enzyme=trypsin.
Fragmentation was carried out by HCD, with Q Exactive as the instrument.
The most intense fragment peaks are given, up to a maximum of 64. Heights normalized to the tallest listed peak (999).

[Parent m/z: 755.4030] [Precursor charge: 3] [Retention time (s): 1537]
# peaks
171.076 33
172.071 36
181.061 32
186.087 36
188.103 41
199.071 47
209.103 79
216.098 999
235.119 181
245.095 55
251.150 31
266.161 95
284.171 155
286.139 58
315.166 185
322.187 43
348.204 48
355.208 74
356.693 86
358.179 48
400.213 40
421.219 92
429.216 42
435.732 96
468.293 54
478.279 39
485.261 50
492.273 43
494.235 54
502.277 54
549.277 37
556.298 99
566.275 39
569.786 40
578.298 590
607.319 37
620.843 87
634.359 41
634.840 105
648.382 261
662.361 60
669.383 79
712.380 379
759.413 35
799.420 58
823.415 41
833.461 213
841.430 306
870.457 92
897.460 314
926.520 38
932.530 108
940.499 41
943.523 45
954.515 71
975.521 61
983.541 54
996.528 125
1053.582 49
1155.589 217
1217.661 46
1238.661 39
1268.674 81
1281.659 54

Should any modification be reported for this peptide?
Yes: oxidation on M17.

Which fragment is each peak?
284.171,y2 +HK
355.208,y3 +A
468.293,y4 +L
712.380,y6 +PM(ox)
356.693,y6²⁺
897.460,y8 +GQ
996.528,y9 +V
1281.659,y12 +GDI
975.521,y18²⁺
216.098,b2 +TN
315.166,b3 +V
549.277,b5 +PH
662.361,b6 +I
799.420,b7 +H
400.213,b7²⁺
870.457,b8 +A
435.732,b8²⁺
983.541,b9 +I
492.273,b9²⁺
1155.589,b11 +GD
578.298,b11²⁺
1268.674,b12 +I
634.840,b12²⁺
266.161,y2-H2O
648.382,y6-CH4SO
823.415,y7-NH3
833.461,y8-CH4SO
932.530,y9-CH4SO
1217.661,y12-CH4SO
943.523,y18-CH4SO²⁺
199.071,b2-NH3
569.786,b11-NH3²⁺
188.103,a2
186.087,internal GQ
209.103,internal HA
235.119,internal PH
245.095,internal PM(ox)
251.150,internal HI
286.139,internal IGD
322.187,internal IHA
348.204,internal PHI
358.179,internal PM(ox)L
429.216,internal PM(ox)LA
485.261,internal PHIH
556.298,internal PHIHA
566.275,internal PM(ox)LAH
669.383,internal PHIHAI

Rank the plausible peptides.
TNVPHIHAIGDIVGQPM(ox)LAHK 99%

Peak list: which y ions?
y2, y3, y4, y6, y8, y9, y12 and y18.

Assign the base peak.
You are looking at b2 at m/z 216.098, which corresponds to the first 2 residues (TN), charge 1+.

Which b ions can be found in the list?
b2, b3, b5, b6, b7, b8, b9, b11 and b12.